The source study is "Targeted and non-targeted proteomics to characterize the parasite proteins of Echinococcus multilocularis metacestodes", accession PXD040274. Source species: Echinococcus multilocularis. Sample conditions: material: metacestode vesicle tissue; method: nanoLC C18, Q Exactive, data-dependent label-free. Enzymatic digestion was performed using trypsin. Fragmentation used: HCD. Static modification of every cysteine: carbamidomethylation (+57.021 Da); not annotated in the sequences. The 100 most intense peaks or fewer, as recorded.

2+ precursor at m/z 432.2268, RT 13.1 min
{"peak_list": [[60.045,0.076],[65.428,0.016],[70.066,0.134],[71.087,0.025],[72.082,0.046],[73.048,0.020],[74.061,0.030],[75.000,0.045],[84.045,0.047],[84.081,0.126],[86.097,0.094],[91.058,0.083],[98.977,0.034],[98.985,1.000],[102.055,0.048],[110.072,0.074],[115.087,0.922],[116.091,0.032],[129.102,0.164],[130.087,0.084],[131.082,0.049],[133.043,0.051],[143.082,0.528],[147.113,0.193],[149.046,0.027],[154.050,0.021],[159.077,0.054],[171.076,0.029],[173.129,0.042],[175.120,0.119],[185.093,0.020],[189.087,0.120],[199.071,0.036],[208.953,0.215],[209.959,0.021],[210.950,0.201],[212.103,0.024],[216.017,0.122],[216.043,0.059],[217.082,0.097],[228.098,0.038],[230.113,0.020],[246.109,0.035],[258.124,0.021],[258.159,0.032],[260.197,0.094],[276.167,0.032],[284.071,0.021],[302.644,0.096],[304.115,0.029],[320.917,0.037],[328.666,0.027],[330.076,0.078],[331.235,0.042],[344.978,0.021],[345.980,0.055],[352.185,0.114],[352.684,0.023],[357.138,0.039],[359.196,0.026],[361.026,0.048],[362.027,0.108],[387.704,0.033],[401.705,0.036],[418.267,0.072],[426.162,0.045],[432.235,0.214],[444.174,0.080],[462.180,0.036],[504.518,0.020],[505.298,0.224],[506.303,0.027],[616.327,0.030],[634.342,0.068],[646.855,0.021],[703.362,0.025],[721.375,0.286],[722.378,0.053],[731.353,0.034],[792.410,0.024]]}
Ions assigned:
- y1, 147.113
- y2, 260.197
- y3, 331.235
- y4, 418.267
- y5, 505.298
- y6, 634.342
- y7, 721.375
- y8, 792.410
- b2, 143.082
- b3, 230.113
- y1-H2O, 129.102
- y1-NH3, 130.087
- y6-H2O, 616.327
- y7-H2O, 703.362
- y7-H2O^2, 352.185
- y8-H2O^2, 387.704
- b3-H2O, 212.103
- a2, 115.087
- internal-AS-CO, 131.082
- internal-AS, 159.077
- internal-SE-CO, 189.087
- internal-SE-H2O, 199.071
- internal-SE, 217.082
- internal-SSA-H2O, 228.098
- internal-SSA, 246.109
- internal-SES, 304.115
- internal-SSAL, 359.196
- imm S, 60.045
- imm E-H2O, 84.045
- imm K-NH3, 84.081
- imm L/I, 86.097
- imm E, 102.055
- a2+i, 116.091
- y7-H2O^2+i, 352.684
- y5+i, 506.303
- y7+i, 722.378
Assignment: AASESSALK
Reliability: 99%
Modified residues: none
Calculated mass: 862.4396 Da
Error: -0.7 ppm
Share of listed intensity explained: 53%
Bonds covered: 8 of 8
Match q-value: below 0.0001
Source protein: Glyceraldehyde-3-phosphate dehydrogenase (EmuJ_000254600, A0A087W2E9)
Position in protein: 263-271
Taxon: Echinococcus multilocularis
Neutral mass: 862.439 Da